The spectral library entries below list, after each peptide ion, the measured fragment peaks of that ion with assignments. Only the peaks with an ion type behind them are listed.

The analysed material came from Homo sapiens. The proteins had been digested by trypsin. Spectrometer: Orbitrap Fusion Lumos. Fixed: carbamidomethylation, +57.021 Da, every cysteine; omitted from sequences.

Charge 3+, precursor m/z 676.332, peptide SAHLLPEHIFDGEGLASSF
159.076[0.05] (b2)
166.086[0.77] (y1)
171.112[0.06] (internal GL)
175.071[0.13] (internal SS)
211.143[0.05] (internal LP)
223.156[0.06] (internal HL-CO)
235.108[0.21] (y2-H2O)
244.092[0.10] (internal GEG)
251.150[0.27] (internal HL)
253.118[0.63] (y2)
278.123[0.12] (b3-H2O)
296.135[0.60] (b3)
322.143[0.07] (y3-H2O)
340.149[0.07] (y3)
381.223[0.08] (a4)
398.218[0.14] (internal HIF)
409.219[0.51] (b4)
443.233[0.22] (b8^2)
477.244[0.10] (internal LPEH)
494.306[0.07] (a5)
499.774[0.15] (b9^2)
522.303[0.53] (b5)
630.824[0.15] (b11^2)
631.319[0.18] (b11^2 13C)
659.327[0.17] (b12^2)
723.855[0.24] (b13^2)
739.341[0.10] (internal PEHIFD)
748.396[0.13] (b7)
752.364[1.00] (b14^2)
808.901[0.14] (b15^2)
844.422[0.08] (b16^2)
885.453[0.17] (b8)
998.539[0.14] (b9)
1145.621[0.07] (b10)
1260.628[0.07] (b11)
1503.725[0.09] (b14)
Reliability: secure, 99%